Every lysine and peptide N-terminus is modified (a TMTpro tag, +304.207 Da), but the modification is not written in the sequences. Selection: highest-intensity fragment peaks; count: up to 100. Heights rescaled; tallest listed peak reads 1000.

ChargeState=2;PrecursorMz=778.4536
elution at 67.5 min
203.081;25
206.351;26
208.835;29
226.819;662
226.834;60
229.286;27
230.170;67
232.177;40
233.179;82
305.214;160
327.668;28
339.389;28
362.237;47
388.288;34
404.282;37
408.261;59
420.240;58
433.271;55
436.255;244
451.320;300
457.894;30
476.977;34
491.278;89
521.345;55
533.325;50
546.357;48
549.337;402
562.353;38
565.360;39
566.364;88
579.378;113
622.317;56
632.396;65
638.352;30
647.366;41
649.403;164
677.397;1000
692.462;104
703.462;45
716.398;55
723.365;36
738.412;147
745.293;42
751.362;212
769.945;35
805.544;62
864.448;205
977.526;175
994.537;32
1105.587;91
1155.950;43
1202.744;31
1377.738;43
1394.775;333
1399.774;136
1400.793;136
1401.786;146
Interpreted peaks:
m/z 305.214: intact tag
m/z 362.237: b1
m/z 451.320: y1
m/z 491.278: b2
m/z 533.325: y6^2
m/z 562.353: y2-NH3
m/z 579.378: y2
m/z 622.317: b3
m/z 692.462: y3
m/z 723.365: a4
m/z 751.362: b4
m/z 769.945: precursor-NH3^2
m/z 805.544: y4
m/z 864.448: b5
m/z 977.526: b6
m/z 1105.587: b7
Putative peptide: GEMELLQK (confidence 99%)
Modifications: only the fixed ones | Intensity explained: 27% | Cleavages seen: 7 of 7 | Protein: histidine kinase (Bd2576, Q6MK37) | Location: 282-289 | Organism: Bdellovibrio bacteriovorus | Observed mass: 1554.893 Da | Residues whose order the peaks leave open: none

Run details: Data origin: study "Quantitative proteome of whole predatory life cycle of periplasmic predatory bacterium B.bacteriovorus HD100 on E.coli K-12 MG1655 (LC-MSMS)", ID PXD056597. The sample originates from Bdellovibrio bacteriovorus HD100. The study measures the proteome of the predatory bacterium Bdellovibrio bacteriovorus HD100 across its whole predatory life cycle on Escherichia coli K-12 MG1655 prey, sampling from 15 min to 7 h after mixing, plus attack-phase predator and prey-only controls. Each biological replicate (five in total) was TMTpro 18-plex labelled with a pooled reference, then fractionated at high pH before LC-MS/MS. Sample details: strain: HD100 and K-12 MG1655; material: cell pellet; genotype: wild type; medium: Ca/HEPES buffer. Protein cleavage by trypsin. The spectra were recorded on Orbitrap Fusion Lumos.